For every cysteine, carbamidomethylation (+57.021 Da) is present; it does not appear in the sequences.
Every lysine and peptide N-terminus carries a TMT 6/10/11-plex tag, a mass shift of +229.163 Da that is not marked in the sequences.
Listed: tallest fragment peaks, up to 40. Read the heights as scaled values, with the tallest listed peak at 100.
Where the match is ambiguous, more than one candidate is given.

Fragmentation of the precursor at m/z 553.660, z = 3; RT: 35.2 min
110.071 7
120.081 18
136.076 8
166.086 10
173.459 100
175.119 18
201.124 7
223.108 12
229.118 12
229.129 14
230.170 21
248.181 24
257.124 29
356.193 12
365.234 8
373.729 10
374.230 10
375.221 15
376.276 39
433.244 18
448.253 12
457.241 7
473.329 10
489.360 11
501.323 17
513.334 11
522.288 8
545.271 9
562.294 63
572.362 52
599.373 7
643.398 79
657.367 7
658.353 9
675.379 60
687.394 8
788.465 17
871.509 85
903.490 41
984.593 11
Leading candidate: SLAAALDILNTATR
Conf.: confident, 99%
Mods: only the fixed ones
Formula: C69[13C]4H128N19[15N]O23
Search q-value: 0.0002
From protein: F-box only protein 30 (FBXO30, Q8TB52)
Position in protein: 192-205
Precursor neutral mass: 1657.958 Da
Stretches of unproven order: S1-A3, T11-T13
Assignments:
175.119 → y(1)
201.124 → int. LD-CO
229.118 → int. LD
230.170 → intact tag
448.253 → y(4)
473.329 → a(3)
501.323 → b(3)
545.271 → y(5)-NH3
562.294 → y(5)
572.362 → b(4)
643.398 → b(5)
657.367 → y(6)-H2O
658.353 → y(6)-NH3
675.379 → y(6)
788.465 → y(7)
871.509 → b(7)
903.490 → y(8)
984.593 → b(8)

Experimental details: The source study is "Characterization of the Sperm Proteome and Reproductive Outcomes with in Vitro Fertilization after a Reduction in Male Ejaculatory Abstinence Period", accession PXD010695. Origin (species): Homo sapiens. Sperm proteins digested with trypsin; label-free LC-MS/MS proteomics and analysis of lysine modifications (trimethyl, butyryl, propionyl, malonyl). Sample details: material: sperm from semen; clinical group: normal. Proteins were subjected to digestion with trypsin. Acquisition details: instrument Orbitrap Fusion, fragmentation HCD.